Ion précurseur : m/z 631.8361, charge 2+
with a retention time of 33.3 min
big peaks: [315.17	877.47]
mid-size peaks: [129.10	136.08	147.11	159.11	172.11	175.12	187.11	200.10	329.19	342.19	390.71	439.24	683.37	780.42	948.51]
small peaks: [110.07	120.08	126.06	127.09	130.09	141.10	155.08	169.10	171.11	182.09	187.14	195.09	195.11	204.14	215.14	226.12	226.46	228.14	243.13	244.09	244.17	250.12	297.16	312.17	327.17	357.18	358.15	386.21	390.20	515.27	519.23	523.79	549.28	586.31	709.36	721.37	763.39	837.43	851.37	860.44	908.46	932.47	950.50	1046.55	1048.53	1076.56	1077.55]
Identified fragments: y_1 175.12 | y_3 329.19 | y_4 515.27 | y_5 586.31 | y_6 683.37 | y_6^2 342.19 | y_7 780.42 | y_7^2 390.71 | y_8 877.47 | y_8^2 439.24 | y_9 948.51 | y_10 1076.56 | b_2 187.11 | b_3 315.17 | b_4 386.21 | y_7-NH3 763.39 | y_8-NH3 860.44 | b_2-H2O 169.10 | b_3-H2O 297.16 | a_2 159.11 | int. PG-CO 127.09 | int. PG 155.08 | int. QA-CO 172.11 | int. PP 195.11 | int. QA 200.10 | int. VQ 228.14 | int. PPPAW 549.28
Best hit: SVQAPPPAWPGR
Est. probability: 99%
Mods: none
Formula: C58H87N17O15
Theoretical neutral mass: 1261.6568 Da
Error: +0.7 ppm
Bond coverage: 9 of 11
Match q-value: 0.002
Observed mass: 1261.658 Da
Specificity: one end was not made by the enzyme
Order not shown by the fragments: S1-V2, P10-G11

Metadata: The peptides result from digestion with trypsin. Fragmented using HCD.